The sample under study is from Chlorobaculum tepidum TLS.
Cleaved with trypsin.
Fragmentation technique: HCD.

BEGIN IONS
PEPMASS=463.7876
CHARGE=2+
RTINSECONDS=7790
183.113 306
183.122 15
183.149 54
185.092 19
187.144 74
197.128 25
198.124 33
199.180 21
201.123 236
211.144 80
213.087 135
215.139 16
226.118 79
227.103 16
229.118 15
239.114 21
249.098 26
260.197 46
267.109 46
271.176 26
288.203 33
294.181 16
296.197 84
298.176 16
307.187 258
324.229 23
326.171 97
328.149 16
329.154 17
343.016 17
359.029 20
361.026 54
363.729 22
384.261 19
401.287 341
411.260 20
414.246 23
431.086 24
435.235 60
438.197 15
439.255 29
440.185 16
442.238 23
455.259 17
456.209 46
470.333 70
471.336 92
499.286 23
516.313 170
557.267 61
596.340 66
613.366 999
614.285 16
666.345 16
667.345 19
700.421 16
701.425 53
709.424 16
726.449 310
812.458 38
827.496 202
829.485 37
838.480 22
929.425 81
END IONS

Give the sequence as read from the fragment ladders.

The precursor at m/z 463.7876 with charge 2+ has a neutral mass of 925.561 Da.

y-ion series, C-terminus onward, starting at 19.018 (water plus a proton):
y2 288.203: +269.185 = a gap consistent with L/I + R
y3 401.287: +113.084 = L/I
y4 516.313: +115.026 = D
y5 613.366: +97.053 = P
y6 726.449: +113.083 = L/I
y7 827.496: +101.047 = T
The whole peptide (MH+) lies 99.07 above the last y ion, matching V

For the b series, read from the N-terminus and start from a proton (1.007):
b2 201.123: +200.116 = a gap consistent with L/I + S, or T + V
b4 411.260: +210.137 = a gap consistent with L/I + P

These singly charged ions give only part of the sequence: VTLPDL<269.185>. L is written for L/I.

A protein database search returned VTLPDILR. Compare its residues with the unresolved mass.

The gap of 269.185 is LR, calculated 269.185.
Its calculated mass is 925.560 Da, and the precursor gives 925.561.

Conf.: 0.99
Labelled peaks: y2+ +LR = 288.203, y3+ +I = 401.287, y4+ +D = 516.313, y5+ +P = 613.366, y5++ = 307.187, y6+ +L = 726.449, y6++ = 363.729, y7+ +T = 827.496, b2+ +VT = 201.123, b4+ +LP = 411.260, y2-NH3+ = 271.176, y3-NH3+ = 384.261, y4-NH3+ = 499.286, y5-NH3+ = 596.340, y6-NH3+ = 709.424, b2-H2O+ = 183.113, b3-H2O+ = 296.197, internal LP-CO = 183.149, internal PD-CO = 185.092, internal TL-CO = 187.144, internal TL-H2O = 197.128, internal LP = 211.144, internal PD = 213.087, internal TL = 215.139, internal DI = 229.118, internal LPD = 326.171, internal LPDI = 439.255